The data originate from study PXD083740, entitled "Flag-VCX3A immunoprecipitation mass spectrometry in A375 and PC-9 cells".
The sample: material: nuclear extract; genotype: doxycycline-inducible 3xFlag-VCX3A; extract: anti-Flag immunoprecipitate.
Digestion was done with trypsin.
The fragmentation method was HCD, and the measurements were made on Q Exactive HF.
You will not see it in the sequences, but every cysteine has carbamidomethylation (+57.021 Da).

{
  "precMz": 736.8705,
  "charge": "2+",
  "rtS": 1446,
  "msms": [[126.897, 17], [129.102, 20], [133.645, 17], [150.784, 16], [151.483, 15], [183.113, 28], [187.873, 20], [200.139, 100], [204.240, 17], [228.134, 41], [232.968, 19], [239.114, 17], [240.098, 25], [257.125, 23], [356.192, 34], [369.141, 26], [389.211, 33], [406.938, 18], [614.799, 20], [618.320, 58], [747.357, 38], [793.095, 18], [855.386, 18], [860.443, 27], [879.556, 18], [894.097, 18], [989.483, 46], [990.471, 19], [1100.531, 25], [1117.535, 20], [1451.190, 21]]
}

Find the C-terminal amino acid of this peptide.
The residue is lysine (K).

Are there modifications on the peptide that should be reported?
No modifications to list.

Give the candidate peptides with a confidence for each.
NLQQELETQNQK (firm)

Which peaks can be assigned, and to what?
{"y3": 389.211, "y5": 618.320, "y6": 747.357, "y7": 860.443, "y8": 989.483, "y9": 1117.535, "b2": 228.134, "b3": 356.192, "y1-H2O": 129.102, "y9-NH3": 1100.531, "y10-NH3++": 614.799, "a2": 200.139, "int QQ": 257.125}

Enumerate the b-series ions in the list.
b2 and b3.

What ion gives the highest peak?
The peak at m/z 200.139 belongs to a2, i.e. the first 2 residues (NL), charge 1+, minus CO.

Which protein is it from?
Kinesin-like protein KIF23 (KIF23, Q02241), residues 588 to 599.